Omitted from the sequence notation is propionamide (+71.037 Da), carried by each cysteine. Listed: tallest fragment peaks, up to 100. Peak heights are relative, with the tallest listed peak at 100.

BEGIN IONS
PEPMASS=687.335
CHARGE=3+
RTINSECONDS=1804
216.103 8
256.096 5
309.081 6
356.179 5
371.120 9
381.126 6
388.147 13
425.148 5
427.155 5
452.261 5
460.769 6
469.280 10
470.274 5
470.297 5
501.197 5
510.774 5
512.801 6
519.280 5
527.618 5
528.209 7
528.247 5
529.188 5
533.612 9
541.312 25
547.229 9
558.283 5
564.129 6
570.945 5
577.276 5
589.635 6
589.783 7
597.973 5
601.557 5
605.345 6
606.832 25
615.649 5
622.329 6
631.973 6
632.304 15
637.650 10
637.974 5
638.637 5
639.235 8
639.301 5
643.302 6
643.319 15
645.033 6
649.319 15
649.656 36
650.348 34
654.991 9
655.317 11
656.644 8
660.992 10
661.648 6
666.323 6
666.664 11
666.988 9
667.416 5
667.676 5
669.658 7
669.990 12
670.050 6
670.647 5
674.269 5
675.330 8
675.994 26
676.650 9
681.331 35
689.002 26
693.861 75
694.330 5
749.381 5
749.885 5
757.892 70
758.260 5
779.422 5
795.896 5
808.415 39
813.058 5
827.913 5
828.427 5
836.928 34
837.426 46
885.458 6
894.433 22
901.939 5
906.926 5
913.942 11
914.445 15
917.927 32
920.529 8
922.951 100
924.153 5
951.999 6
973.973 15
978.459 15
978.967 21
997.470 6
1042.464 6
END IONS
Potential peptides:
  NTGN[+0.9840]GTQSSMGSPLTRPTPR | 98%
Calculated mass: 2058.9753 Da | Backbone bonds with an ion: 13 of 19 | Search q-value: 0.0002 | Protein match: CLIP-associating protein 2 (CLASP2, O75122) | Observed mass: 2058.983 Da | Residues the ladder does not order: P13-R16, P17-R20
Fragment assignments:
b3-NH3	256.096
b4-NH3	371.120
b4	388.147
b5-H2O	427.155
y4-H2O	452.261
y8-NH3++	460.769
y8++	469.280
y4	470.274
y9++	512.801
b6-H2O	528.209
b6-NH3	529.188
y10++	541.312
y11++	606.832
y19+++	649.319
y12++	650.348
b7	674.269
precursor-H2O+++	681.331
y13++	693.861
y14-NH3++	749.381
y14-NH3++ iso1	749.885
y14++	757.892
y15++	808.415
y16-H2O++	827.913
y16++	836.928
y16++ iso1	837.426
y17++	894.433
y18-H2O++	913.942
y18-NH3++	914.445
y8-NH3	920.529
y18++	922.951

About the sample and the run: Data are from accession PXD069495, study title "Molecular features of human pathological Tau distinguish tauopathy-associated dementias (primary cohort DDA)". This one is from Homo sapiens. Experimental condition: material: cerebral cortex; clinical group: chronic traumatic encephalopathy; extract: sarkosyl-insoluble fraction. enzyme=trypsin. Instrument: timsTOF Pro.